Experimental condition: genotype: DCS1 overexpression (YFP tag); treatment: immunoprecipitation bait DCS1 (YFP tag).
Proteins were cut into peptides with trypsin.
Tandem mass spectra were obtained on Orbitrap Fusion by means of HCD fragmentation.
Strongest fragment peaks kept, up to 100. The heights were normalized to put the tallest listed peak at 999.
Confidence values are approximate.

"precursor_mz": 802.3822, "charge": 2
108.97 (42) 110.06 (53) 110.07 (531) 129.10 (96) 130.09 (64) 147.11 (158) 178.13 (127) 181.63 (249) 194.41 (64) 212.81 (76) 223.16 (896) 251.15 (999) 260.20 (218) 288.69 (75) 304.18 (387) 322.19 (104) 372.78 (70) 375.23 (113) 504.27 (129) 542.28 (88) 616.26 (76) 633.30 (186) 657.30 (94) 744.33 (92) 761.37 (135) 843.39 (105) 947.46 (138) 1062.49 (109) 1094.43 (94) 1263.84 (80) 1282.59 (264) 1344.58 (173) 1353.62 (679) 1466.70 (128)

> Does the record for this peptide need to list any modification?
Nope.

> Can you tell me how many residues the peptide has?
Its length is 14 residues.

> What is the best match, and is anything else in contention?
HLAGYDSVQEEDLK
Match confidence: secure

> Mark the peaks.
110.07 imm. H | 129.10 y_1-H2O | 130.09 y_1-NH3 | 147.11 y_1 | 223.16 a_2 | 251.15 b_2 | 260.20 y_2 | 304.18 b_3-H2O | 322.19 b_3 | 375.23 y_3 | 504.27 y_4 | 542.28 b_5 | 633.30 y_5 | 657.30 b_6 | 744.33 b_7 | 761.37 y_6 | 843.39 b_8 | 947.46 y_8 | 1062.49 y_9 | 1282.59 y_11 | 1344.58 b_12 | 1353.62 y_12 | 1466.70 y_13